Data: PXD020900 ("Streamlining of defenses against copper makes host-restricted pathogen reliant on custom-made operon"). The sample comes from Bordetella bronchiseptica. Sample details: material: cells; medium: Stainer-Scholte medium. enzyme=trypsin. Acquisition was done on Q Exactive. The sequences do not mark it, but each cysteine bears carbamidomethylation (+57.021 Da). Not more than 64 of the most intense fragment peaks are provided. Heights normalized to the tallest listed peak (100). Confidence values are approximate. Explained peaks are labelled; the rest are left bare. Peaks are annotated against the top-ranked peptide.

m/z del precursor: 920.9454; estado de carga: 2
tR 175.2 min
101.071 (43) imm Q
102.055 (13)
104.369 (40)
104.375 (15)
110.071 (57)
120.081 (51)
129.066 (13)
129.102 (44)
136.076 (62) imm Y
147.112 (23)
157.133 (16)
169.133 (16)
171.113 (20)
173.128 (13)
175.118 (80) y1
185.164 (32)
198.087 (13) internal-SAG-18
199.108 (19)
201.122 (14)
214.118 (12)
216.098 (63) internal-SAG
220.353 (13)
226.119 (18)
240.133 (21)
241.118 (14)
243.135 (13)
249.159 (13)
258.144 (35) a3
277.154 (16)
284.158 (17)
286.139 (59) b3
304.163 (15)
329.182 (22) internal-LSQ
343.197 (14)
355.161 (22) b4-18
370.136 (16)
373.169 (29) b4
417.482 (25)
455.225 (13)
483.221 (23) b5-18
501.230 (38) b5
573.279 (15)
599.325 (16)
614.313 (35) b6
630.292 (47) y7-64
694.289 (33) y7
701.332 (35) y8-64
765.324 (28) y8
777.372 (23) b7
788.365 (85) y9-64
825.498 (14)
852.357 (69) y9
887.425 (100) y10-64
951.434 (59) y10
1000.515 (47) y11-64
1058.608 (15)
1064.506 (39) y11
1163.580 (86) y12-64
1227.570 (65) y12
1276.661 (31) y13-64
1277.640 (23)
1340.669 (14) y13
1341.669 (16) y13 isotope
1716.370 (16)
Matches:
1) DGLSQIYIVSAGGGSNM[Oxidation]R (confidence 0.99)
Modifications: oxidation on M17; Elemental formula: C76H125N23O28S; Monoisotopic mass: 1839.8785 Da; Precursor mass error: -1.2 ppm; Explained intensity: 65%; From protein: Tol-Pal system protein TolB (tolB, Q7WFN4); Protein's organism: Bordetella bronchiseptica; Precursor neutral mass: 1839.876 Da; Order not fixed by the main ion series: D1-L3, G12-M17